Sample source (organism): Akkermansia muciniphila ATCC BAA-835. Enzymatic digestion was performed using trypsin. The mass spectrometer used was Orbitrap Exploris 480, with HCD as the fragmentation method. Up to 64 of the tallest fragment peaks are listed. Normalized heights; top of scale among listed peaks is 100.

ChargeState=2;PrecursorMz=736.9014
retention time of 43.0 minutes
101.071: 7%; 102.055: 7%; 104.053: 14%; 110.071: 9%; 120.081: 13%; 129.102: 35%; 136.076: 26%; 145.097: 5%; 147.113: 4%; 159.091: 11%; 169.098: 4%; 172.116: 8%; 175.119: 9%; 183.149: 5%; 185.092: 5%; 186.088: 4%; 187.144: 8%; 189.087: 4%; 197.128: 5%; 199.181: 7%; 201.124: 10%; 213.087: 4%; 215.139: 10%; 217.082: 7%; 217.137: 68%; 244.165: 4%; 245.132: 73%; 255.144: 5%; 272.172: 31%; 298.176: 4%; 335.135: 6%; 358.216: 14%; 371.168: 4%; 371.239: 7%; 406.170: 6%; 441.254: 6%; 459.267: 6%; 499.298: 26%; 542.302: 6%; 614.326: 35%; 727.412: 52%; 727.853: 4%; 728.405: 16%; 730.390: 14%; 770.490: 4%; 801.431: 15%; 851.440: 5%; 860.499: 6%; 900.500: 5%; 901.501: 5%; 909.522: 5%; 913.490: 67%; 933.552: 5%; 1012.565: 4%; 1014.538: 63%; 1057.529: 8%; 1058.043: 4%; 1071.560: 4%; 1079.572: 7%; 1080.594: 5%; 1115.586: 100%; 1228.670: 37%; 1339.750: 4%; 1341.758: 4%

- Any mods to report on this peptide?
  Modifications to report: none.

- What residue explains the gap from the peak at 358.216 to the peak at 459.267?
  That is a gap of 101.051, so it matches threonine (T) (residue mass 101.048).

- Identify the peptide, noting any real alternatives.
  #1 MLITTWIDQVPR 0.99

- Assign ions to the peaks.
  175.119  y1
272.172  y2
371.239  y3
499.298  y4
614.326  y5
727.412  y6
913.490  y7
1014.538  y8
1115.586  y9
1228.670  y10
1341.758  y11
245.132  b2
358.216  b3
459.267  b4
255.144  y2-17
441.254  b4-18
542.302  b5-18
217.137  a2
187.144  int. IT-28
197.128  int. VP
215.139  int. IT
101.071  immonium Q
104.053  immonium M
159.091  immonium W

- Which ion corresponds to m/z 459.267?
  The ion b4 gives the peak at m/z 459.267; it corresponds to the first 4 residues (MLIT), charge 1+.

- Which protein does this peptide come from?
  Alpha-N-acetylglucosaminidase (Amuc_1220, B2URG0), residues 633 to 644.